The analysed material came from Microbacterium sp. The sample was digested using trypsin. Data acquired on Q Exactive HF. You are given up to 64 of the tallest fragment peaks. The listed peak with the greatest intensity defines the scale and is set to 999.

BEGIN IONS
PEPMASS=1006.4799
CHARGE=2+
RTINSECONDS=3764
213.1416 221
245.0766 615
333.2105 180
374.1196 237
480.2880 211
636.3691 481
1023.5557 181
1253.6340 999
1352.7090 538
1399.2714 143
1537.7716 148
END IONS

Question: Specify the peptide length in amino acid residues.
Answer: 19 residues in total.

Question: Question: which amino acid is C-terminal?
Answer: It is lysine (K).

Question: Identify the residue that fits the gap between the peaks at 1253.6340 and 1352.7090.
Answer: The gap is 99.0750, which matches valine (V), residue mass 99.0684.

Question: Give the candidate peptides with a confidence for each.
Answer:
1. DEETGQVTESSNVGVFSVK | almost certain, 99%

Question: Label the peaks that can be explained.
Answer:
- b2, 245.0766
- y3, 333.2105
- b3, 374.1196
- y4, 480.2880
- y6, 636.3691
- y10, 1023.5557
- y12, 1253.6340
- y13, 1352.7090
- y15, 1537.7716

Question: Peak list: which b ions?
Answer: b2 and b3.

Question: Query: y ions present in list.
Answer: y3, y4, y6, y10, y12, y13 and y15.

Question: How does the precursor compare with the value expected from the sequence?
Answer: Error +3.5 ppm vs. calculated m/z 1006.4764.

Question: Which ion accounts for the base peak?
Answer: m/z 1253.6340 corresponds to y12, i.e. the last 12 residues (TESSNVGVFSVK), charge 1+.